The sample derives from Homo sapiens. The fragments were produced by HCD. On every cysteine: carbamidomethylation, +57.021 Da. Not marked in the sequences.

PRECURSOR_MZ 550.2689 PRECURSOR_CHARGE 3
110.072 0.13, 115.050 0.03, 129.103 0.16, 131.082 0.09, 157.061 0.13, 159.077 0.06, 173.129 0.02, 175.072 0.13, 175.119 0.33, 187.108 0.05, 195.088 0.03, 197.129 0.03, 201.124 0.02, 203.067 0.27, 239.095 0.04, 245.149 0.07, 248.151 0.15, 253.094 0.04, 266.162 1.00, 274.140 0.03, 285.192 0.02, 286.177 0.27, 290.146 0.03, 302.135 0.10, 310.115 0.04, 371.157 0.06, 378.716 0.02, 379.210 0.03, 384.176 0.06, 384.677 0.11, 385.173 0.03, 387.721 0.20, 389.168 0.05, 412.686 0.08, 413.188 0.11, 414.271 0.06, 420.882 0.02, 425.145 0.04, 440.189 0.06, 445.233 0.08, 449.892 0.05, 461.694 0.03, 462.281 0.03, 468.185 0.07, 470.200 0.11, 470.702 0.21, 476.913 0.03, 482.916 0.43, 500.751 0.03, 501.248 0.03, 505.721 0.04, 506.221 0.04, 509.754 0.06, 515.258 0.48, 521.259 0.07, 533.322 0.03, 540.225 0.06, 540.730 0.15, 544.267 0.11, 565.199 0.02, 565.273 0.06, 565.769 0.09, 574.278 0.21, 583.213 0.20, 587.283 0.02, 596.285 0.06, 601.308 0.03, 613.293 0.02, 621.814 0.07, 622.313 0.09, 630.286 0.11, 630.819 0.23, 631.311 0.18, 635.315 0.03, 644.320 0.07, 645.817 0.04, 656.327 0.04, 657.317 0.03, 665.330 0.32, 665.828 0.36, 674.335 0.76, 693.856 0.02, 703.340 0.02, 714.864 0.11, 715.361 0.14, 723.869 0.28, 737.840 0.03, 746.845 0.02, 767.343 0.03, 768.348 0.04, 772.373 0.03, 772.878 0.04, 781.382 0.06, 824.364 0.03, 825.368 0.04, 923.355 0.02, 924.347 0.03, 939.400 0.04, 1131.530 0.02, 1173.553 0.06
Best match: SDVSLEEDRESARR
Conf.: very strong
Other possibilities: none
Theoretical neutral mass: 1647.7812 Da | Precursor error: +2.2 ppm | Matched intensity: 50% | Bond coverage: 10 of 13 | Source protein: Voltage-dependent L-type calcium channel subunit beta-3 (CACNB3, P54284) | Precursor neutral mass: 1647.785 Da
Ions assigned: y1 at 175.119, y4++ at 245.149, y6++ at 387.721, y7++ at 445.233, y8++ at 509.754, y9++ at 574.278, y10++ at 630.819, y11++ at 674.335, y11+++ at 449.892, y12++ at 723.869, y12+++ at 482.916, y13++ at 781.382, y13+++ at 521.259, b2 at 203.067, b3 at 302.135, b4 at 389.168, b13++ at 737.840, y5-NH3 at 601.308, y6-H2O++ at 378.716, y6-NH3++ at 379.210, y8-H2O++ at 500.751, y9-H2O++ at 565.273, y9-NH3++ at 565.769, y10-H2O++ at 621.814, y11-H2O++ at 665.330, y11-NH3++ at 665.828, y12-H2O++ at 714.864, y12-NH3++ at 715.361, y13-H2O++ at 772.373, b4-H2O at 371.157, a2 at 175.072, a3 at 274.140, precursor-H2O+++ at 544.267, int(SA-CO) at 131.082, int(SA) at 159.077, int(SL-CO) at 173.129, int(VS) at 187.108, int(SL) at 201.124, y8-H2O++ M+1 at 501.248, y10-H2O++ M+1 at 622.313, y13-H2O++ M+1 at 772.878